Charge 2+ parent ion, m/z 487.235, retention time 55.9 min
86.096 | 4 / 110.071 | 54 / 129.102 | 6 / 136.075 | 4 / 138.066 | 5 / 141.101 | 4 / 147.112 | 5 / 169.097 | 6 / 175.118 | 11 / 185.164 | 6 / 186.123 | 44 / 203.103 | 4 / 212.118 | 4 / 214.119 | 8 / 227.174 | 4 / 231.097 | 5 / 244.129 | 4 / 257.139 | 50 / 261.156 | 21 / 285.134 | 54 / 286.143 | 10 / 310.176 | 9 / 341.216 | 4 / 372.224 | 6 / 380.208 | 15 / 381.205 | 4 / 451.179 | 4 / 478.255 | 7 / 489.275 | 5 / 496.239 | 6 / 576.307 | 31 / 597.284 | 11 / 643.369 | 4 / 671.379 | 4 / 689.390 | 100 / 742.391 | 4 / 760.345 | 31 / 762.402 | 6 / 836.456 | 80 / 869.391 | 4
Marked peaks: y1 +K = 147.112, y2 +Y = 310.176, y4 +GE = 496.239, y5 +T = 597.284, y6 +Y = 760.345, b2 +NV = 214.119, y1-H2O = 129.102, a2 = 186.123, imm(Y) = 136.075
Potential peptides:
1. NVYTGEYK [0.99]
Chemical formula: C44H64N10O15
Explained intensity: 19%
Order not shown by the fragments: N1-V2, G5-E6

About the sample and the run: Experimental condition: organism: Saccharomyces cerevisiae. Enzyme used for proteolysis: trypsin. Fragmentation | HCD.